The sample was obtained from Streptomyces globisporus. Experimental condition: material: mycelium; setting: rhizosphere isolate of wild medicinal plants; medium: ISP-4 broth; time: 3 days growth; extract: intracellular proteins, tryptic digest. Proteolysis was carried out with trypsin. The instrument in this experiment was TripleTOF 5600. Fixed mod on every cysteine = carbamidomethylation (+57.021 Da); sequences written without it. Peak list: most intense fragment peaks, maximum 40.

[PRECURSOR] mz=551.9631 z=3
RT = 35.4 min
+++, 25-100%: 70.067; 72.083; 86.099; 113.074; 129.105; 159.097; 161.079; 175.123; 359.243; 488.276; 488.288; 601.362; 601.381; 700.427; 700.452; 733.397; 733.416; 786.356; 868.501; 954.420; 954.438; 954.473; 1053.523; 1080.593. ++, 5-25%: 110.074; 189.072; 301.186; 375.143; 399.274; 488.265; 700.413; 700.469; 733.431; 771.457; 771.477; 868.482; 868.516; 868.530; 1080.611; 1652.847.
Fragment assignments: {"y3 +ALR": 359.243, "y4 +E": 488.288, "y5 +L": 601.362, "y5^2": 301.186, "y6 +V": 700.427, "y7 +A": 771.477, "y8 +P": 868.530, "y10 +PD": 1080.611, "y13^2 +WAK": 733.416, "b2 +GM": 189.072, "b3 +W": 375.143, "b7": 786.356, "b9 +PA": 954.438, "b10 +V": 1053.523, "immonium P": 70.067, "immonium V": 72.083, "immonium L/I": 86.099}
Sequence: GMWAKPDPAVLEALR [near certain, 99%]
Mods: none; Calculated monoisotopic mass: 1652.8708 Da; Error: -2.0 ppm; Intensity explained: 46%; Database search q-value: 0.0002